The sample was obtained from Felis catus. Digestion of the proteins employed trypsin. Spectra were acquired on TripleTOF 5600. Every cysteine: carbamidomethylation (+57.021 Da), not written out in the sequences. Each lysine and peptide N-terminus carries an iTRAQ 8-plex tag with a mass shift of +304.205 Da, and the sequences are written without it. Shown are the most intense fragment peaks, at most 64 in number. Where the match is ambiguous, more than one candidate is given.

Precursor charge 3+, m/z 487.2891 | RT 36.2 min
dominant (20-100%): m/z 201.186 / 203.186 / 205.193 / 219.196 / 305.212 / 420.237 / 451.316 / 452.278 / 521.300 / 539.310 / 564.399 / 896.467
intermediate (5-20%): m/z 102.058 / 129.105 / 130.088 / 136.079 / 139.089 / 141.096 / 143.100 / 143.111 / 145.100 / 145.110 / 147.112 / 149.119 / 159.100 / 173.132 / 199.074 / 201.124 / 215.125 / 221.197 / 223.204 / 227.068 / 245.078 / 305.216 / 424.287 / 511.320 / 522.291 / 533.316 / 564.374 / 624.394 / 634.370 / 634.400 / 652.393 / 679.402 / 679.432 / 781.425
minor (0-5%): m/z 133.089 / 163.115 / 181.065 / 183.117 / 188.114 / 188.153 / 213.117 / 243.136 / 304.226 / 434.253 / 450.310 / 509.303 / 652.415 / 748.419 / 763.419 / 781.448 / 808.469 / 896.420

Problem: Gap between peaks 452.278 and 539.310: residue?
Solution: The observed gap, 87.032, agrees with the residue mass of serine (S), 87.032.

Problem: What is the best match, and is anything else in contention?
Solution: {"FSIEDLK": "confident"}

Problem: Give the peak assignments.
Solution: 201.124: internal-SI, 245.078: internal-ED, 305.212: cleaved tag, 424.287: a1, 451.316: y1, 452.278: b1, 511.320: a2, 521.300: b2-H2O, 539.310: b2, 564.399: y2, 624.394: a3, 652.393: b3, 679.432: y3, 763.419: b4-H2O, 808.469: y4, 896.467: b5

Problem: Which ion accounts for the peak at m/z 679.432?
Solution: What appears at m/z 679.432 is y3, namely the last 3 residues (DLK), charge 1+.

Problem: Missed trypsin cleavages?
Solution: It has none.

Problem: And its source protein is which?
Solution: Thymocyte nuclear protein 1 (THYN1, A0ABI7XBA0), residues 79 to 85.